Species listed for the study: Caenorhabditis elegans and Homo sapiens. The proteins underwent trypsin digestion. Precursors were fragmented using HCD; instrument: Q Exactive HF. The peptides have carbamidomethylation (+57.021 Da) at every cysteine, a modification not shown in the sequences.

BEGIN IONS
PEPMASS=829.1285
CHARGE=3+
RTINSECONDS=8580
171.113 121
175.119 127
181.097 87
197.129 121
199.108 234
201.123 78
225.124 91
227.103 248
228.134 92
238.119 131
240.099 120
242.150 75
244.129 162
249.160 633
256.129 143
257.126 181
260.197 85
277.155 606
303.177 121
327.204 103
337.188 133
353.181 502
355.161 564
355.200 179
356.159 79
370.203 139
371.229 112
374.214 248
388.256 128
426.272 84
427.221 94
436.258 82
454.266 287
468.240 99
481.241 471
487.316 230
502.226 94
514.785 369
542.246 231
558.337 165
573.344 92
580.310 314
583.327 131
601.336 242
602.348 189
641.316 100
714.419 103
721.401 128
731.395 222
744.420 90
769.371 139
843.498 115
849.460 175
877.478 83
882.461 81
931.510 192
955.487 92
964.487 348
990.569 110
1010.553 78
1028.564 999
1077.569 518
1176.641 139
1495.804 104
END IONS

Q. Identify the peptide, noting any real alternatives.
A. YILPGTVVFPEQLPTVEDVQLK
Confidence: very strong

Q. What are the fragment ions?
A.
ion	m/z
int. PGT-H2O	238.119
a(2)	249.160
int. PGT	256.129
y(2)	260.197
b(2)	277.155
int. PEQ	355.161
int. PGTV	355.200
y(3)-NH3	371.229
y(3)	388.256
int. PTVE	427.221
int. PGTVV	454.266
y(9)^2	514.785
int. PTVED	542.246
int. PGTVVF	601.336
y(5)	602.348
int. PTVEDV	641.316
y(6)	731.395
b(8)	843.498
y(8)	931.510
b(9)	990.569
y(9)-H2O	1010.553
y(9)	1028.564
y(13)	1495.804

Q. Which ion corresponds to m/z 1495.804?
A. What appears at m/z 1495.804 is y(13), namely the last 13 residues (PEQLPTVEDVQLK), charge 1+.

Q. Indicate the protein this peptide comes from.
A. MICOS complex subunit MIC13 (CELE_W04C9.2, Q9TZE0, Caenorhabditis elegans), residues 47 to 68.